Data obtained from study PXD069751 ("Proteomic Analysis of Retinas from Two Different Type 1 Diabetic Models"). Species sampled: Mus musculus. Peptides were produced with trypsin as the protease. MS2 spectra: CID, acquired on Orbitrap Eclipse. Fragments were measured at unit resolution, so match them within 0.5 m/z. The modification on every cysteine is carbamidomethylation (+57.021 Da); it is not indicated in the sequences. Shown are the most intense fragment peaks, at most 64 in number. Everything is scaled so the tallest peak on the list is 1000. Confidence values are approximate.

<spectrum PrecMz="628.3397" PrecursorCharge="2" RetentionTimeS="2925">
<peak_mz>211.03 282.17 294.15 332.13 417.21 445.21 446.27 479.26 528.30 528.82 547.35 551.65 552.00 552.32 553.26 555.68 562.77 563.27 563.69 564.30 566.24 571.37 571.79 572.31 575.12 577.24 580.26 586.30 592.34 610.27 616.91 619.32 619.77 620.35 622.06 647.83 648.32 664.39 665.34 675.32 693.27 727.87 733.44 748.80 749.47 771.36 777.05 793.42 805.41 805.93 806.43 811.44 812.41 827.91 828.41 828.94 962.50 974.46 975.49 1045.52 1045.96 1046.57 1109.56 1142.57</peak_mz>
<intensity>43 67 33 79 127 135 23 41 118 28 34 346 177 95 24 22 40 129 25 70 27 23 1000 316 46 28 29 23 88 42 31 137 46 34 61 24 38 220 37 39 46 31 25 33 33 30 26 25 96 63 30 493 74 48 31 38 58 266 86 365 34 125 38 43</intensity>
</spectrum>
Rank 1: LPAYFTPTAFK
ID confidence: near certain, 99%
PTMs: none
Explained intensity: 57%
Bond coverage: 8 of 10
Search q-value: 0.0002
Stretches of unproven order: P7-A9
Ions assigned: b3 (282.17), y2 (294.15), a4 (417.21), b4 (445.21), b4 isotope (446.27), y5 (563.27), y10^2 (571.79), b5 (592.34), prec-H2O^2 (619.32), y6 (664.39), b6-H2O (675.32), b6 (693.27), y7-H2O (793.42), y7 (811.44), y7 isotope (812.41), b9 (962.50), y8 (974.46), y8 isotope (975.49), y9 (1045.52), b10 (1109.56), y10 (1142.57)